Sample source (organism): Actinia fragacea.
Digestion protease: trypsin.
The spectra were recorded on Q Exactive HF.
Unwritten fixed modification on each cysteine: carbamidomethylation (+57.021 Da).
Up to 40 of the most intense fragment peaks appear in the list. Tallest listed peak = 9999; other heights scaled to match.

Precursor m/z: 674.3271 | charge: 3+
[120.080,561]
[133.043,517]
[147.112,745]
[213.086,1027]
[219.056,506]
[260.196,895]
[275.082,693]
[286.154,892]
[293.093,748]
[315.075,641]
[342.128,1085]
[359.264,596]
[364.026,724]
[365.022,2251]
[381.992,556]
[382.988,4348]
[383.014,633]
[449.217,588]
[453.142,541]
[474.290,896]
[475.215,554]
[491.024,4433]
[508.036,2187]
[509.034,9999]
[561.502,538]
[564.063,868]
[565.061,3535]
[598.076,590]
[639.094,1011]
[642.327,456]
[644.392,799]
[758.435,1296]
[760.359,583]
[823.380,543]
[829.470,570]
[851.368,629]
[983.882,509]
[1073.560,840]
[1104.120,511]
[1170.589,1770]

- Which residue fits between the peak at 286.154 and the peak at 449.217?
  It works out to 163.063, which fits tyrosine (Y) (residue mass 163.063).

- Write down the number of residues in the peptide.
  Peptide length = 17 residues.

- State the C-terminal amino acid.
  K, lysine.

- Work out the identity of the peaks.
  y11 at 1170.589, y7 at 758.435, internal PDE at 342.128, y4 at 474.290, y2 at 260.196, b2 at 286.154, y10 at 1073.560, y6 at 644.392, y1 at 147.112, b6 at 851.368, y3 at 359.264, b3 at 449.217, y8 at 829.470, a6 at 823.380, internal YEC at 453.142, Imm-C(cam) at 133.043

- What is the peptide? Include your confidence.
  VWYECIPDEANAVDVLK (99%)